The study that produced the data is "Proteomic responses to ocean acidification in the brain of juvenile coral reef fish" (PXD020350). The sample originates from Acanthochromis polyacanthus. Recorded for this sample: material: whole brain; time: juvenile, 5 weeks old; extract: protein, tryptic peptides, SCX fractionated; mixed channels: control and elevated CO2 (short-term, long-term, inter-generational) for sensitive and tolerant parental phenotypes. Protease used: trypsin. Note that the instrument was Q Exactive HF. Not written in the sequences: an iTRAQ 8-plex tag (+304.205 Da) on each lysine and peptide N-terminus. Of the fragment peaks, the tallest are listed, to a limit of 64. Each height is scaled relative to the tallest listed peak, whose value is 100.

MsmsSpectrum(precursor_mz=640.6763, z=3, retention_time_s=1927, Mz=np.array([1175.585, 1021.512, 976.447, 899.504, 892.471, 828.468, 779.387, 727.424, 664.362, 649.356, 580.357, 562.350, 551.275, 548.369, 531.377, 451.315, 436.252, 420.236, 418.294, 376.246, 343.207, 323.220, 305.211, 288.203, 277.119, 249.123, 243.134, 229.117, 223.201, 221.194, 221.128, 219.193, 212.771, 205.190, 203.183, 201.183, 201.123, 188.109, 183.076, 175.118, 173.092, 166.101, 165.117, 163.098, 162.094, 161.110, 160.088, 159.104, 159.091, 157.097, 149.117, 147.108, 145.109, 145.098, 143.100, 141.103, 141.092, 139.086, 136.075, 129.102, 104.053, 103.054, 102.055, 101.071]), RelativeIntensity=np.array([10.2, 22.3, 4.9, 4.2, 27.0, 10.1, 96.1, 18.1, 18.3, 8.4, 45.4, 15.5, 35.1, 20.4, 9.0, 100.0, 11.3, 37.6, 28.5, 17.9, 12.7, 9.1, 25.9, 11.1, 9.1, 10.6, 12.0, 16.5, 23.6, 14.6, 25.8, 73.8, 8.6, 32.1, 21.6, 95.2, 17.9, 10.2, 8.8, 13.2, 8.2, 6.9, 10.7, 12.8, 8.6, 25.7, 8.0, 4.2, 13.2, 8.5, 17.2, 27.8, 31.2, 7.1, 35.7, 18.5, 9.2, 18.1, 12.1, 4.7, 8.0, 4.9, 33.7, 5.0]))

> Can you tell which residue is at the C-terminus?
K (lysine).

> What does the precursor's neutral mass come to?
M = (m/z − 1.00728) × 3 = 1919.007 Da.

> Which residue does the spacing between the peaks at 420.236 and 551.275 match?
The spacing comes out at 131.039. That corresponds to methionine (M), residue mass 131.040.

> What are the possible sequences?
DMIDLEATFEK
Confidence: almost certain

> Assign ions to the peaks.
451.315: y1, 779.387: b4, 580.357: y2, 420.236: b1, 551.275: b2, 102.055: immonium E, 892.471: b5, 305.211: whole tag, 1021.512: b6, 664.362: b3, 727.424: y3, 562.350: y2-H2O, 1175.585: b8-H2O, 828.468: y4, 104.053: immonium M, 899.504: y5

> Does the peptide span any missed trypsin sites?
No.

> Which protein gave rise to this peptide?
V-type proton ATPase subunit a (A0A3Q1FWF9), residues 93 to 103; it is shared, with other genes numbering 2.